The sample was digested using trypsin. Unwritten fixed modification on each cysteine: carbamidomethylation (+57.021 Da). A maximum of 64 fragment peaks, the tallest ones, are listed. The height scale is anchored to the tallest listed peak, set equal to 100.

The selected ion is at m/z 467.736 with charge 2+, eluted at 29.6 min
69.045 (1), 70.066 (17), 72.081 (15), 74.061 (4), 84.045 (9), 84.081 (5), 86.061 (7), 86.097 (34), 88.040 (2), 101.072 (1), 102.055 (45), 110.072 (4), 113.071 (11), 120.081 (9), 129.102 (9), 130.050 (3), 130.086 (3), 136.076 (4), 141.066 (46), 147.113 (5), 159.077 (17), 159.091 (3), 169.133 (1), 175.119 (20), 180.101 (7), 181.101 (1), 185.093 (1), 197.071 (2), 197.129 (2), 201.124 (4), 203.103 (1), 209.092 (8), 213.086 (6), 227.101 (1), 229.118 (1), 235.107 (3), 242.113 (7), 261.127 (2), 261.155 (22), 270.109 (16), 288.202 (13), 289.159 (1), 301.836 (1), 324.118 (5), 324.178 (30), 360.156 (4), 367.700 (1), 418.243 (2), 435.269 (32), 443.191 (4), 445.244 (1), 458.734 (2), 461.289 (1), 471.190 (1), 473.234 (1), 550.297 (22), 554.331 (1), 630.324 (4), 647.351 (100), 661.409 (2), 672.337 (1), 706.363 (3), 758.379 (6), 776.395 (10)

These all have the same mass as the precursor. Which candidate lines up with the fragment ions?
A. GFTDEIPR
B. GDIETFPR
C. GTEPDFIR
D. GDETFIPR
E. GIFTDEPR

Candidate C. b and y ions that find a matching peak: 1 for A, 1 for B, 8 for C, 1 for D and 1 for E.

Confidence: near certain
Labelled peaks:
y1	175.119
y2	288.202
y3	435.269
y4	550.297
y5	647.351
y5(2+)	324.178
y6	776.395
b2	159.077
y3-NH3	418.243
y5-NH3	630.324
y6-H2O	758.379
b2-H2O	141.066
b3-H2O	270.109
parent-H2O(2+)	458.734
PD-CO internal	185.093
EP-H2O internal	209.092
PD internal	213.086
EP internal	227.101
PDF internal	360.156
imm(P)	70.066
imm(T)	74.061
imm(E-H2O)	84.045
imm(L/I)	86.097
imm(D)	88.040
imm(E)	102.055
imm(F)	120.081